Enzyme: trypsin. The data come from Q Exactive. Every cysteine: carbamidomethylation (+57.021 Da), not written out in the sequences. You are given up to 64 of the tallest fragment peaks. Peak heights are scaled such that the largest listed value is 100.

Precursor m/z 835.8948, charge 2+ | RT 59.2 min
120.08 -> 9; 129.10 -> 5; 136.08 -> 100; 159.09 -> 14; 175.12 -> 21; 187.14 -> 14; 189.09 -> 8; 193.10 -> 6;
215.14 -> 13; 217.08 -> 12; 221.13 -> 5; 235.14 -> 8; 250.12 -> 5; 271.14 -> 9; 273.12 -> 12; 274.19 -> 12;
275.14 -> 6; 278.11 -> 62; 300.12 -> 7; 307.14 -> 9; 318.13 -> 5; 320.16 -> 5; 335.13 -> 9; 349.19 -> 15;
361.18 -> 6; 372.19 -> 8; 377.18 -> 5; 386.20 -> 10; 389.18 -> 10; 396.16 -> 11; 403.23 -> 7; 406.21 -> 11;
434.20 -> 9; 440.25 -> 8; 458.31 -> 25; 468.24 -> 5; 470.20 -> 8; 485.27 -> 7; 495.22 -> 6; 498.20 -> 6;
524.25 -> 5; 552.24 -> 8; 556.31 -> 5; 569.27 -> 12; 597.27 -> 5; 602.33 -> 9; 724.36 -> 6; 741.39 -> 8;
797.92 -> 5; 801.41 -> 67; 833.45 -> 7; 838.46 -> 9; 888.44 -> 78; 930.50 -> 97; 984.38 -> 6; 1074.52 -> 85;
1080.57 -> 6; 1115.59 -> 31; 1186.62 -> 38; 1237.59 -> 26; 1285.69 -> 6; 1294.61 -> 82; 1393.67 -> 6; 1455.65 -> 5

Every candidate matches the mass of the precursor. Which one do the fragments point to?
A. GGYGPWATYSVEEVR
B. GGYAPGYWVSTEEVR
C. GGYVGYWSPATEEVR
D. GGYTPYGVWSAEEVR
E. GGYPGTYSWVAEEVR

Chosen: C (GGYVGYWSPATEEVR). Count of matched b and y ions: 6 for A, 5 for B, 13 for C, 5 for D and 6 for E.

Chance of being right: 99%
Fragment assignments: y1 at 175.12; y2 at 274.19; y3 at 403.23; y7 at 801.41; y8 at 888.44; y9 at 1074.52; y10 at 1237.59; y11 at 1294.61; y12 at 1393.67; b3 at 278.11; b4 at 377.18; b5 at 434.20; b6 at 597.27; y3-NH3 at 386.20; a3 at 250.12; a4 at 349.19; a5 at 406.21; a6 at 569.27; GYV internal at 320.16; imm Y at 136.08; imm W at 159.09
Probably co-isolated: SETFSTAADGQTQVEIHVLQGER, 3+, precursor 835.07. Ions: b2 at 217.08; b3 at 318.13; y3 at 361.18; y5 at 602.33; y7 at 838.46; y9 at 1080.57